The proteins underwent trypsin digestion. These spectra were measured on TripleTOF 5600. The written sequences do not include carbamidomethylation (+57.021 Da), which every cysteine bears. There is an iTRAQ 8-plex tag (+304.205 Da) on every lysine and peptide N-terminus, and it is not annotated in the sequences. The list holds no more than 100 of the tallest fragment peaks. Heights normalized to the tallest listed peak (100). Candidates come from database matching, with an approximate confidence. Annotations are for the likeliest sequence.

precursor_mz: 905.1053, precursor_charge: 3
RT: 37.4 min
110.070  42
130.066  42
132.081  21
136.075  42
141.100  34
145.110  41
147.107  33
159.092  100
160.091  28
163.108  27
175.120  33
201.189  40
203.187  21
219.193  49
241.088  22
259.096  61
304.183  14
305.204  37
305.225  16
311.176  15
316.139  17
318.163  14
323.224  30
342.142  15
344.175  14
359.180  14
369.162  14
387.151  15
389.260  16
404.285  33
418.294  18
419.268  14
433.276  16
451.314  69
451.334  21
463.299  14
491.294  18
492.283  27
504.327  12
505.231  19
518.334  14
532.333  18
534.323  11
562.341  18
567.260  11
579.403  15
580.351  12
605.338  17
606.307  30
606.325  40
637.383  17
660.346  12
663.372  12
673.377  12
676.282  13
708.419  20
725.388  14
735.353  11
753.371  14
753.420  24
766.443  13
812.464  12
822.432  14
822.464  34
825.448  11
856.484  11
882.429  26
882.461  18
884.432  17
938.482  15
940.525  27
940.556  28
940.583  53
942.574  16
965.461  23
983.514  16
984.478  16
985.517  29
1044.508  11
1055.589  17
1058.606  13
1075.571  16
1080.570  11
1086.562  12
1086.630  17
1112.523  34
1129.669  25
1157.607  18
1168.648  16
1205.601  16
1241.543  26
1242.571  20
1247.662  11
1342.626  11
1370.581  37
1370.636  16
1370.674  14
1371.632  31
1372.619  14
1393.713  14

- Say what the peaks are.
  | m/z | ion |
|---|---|
| 136.075 | imm(Y) |
| 159.092 | imm(W) |
| 451.314 | y1 |
| 463.299 | a1 |
| 491.294 | b1 |
| 562.341 | y2-NH3 |
| 606.325 | b2 |
| 708.419 | y3 |
| 725.388 | a3 |
| 822.464 | y4 |
| 882.429 | b4 |
| 965.461 | b5-H2O |
| 985.517 | y5 |
| 1086.562 | y6 |
| 1112.523 | b6 |
| 1157.607 | y7 |
| 1241.543 | b7 |
| 1370.581 | b8 |

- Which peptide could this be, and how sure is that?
  WDFETEEEWATYNEQK 99%

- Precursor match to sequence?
  A theoretical m/z of 905.1008 puts the error at +5.0 ppm.

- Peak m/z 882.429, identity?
  The peak at m/z 882.429 belongs to b4, i.e. the first 4 residues (WDFE), charge 1+.